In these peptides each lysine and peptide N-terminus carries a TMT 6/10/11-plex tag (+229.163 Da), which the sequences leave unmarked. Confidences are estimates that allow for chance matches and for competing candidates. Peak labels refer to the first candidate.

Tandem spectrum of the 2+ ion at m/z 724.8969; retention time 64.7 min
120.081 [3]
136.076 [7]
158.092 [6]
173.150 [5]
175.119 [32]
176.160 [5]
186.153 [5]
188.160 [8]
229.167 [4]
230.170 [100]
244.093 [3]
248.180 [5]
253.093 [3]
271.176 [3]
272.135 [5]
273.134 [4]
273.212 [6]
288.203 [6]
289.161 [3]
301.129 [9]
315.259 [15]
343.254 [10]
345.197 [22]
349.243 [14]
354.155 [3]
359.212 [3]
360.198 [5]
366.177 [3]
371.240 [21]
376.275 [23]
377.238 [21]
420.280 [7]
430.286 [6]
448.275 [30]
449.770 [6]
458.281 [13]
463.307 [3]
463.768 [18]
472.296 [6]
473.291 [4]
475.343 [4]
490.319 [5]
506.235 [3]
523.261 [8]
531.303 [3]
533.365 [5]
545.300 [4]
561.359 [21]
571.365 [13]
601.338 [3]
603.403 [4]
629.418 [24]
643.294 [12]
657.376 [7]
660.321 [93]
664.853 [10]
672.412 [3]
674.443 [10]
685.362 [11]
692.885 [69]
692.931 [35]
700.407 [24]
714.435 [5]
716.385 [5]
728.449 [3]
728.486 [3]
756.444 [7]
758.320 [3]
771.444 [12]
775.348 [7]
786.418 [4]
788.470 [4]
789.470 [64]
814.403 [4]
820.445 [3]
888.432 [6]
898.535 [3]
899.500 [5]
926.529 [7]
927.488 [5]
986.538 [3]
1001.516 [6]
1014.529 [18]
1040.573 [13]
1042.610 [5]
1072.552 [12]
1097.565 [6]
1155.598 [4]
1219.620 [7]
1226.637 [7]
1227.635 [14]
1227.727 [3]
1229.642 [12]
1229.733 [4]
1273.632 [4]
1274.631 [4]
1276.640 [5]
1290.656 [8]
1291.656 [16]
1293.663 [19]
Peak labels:
- y1 +R, 175.119
- y2 +N, 289.161
- y3 +A, 360.198
- y4 +Y, 523.261
- y5 +H, 660.321
- y6 +D, 775.348
- y7 +L, 888.432
- y8 +I, 1001.516
- y9 +A, 1072.552
- b1 +F, 377.238
- b2 +A, 448.275
- b3 +I, 561.359
- b4 +L, 674.443
- b5 +D, 789.470
- b6 +H, 926.529
- b6++, 463.768
- b7++ +Y, 545.300
- y1-NH3, 158.092
- y2-NH3, 272.135
- y4-NH3, 506.235
- y5-NH3, 643.294
- y6-NH3, 758.320
- a1, 349.243
- a2, 420.280
- a3, 533.365
- a6, 898.535
- precursor-NH3++, 716.385
- int(LDH), 366.177
- imm(F), 120.081
- imm(Y), 136.076
- cleaved tag, 230.170
Sequences that fit:
  FAILDHYANR (prob. 99%)
Mods: only the fixed ones; Formula: C64[13C]4H102N17[15N]O17; Explained intensity: 46%; Bonds covered: 9 of 9; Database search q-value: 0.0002; Neutral mass: 1447.779 Da

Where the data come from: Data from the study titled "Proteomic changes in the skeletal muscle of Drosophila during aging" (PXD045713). Organism: Drosophila melanogaster. Experimental condition: run type: fraction series; strain: w1118; material: thorax (skeletal muscle), male; mixed conditions: age 1 week and 8 weeks; fraction: 10. Enzyme: trypsin. The instrument was Orbitrap Fusion, and the fragmentation method was HCD.